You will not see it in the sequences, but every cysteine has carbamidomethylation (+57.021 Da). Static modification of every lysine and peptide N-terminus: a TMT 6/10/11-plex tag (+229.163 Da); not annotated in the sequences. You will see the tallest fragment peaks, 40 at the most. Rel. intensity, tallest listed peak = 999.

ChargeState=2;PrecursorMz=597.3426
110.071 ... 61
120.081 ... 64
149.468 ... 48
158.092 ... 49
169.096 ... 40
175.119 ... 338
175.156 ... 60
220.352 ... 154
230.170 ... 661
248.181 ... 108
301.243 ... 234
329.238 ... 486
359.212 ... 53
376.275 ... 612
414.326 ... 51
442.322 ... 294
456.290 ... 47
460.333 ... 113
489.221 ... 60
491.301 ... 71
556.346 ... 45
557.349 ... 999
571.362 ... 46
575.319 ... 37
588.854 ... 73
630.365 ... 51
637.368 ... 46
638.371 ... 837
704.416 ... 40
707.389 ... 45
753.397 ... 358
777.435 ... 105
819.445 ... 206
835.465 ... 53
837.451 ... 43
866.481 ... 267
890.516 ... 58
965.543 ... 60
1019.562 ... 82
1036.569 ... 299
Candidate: ETLGFLER (very likely)
Chemical formula: C51[13C]4H89N12[15N]O16; Theoretical neutral mass: 1192.6655 Da; Error: +4.3 ppm; Intensity explained: 21%; Bonds covered: 5 of 7; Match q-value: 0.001; Neutral mass: 1192.671 Da; Residues the ladder does not order: T2-G4
Annotated peaks:
| m/z | ion |
|---|---|
| 175.119 | y1 |
| 835.465 | y7 |
| 359.212 | b1 |
| 630.365 | b4 |
| 777.435 | b5 |
| 890.516 | b6 |
| 1019.562 | b7 |
| 158.092 | y1-NH3 |
| 120.081 | immonium F |
| 230.170 | cleaved tag |

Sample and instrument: Species sampled: Oceanidesulfovibrio marinus. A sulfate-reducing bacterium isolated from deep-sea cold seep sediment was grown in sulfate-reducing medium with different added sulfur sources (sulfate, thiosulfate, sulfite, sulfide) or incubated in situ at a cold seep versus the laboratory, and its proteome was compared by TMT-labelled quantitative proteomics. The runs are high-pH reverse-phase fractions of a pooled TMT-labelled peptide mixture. Sample conditions: run type: fraction series; strain: CS1; material: cells. Proteins were digested with trypsin. Mass spectrometer Q Exactive Plus, fragmentation HCD.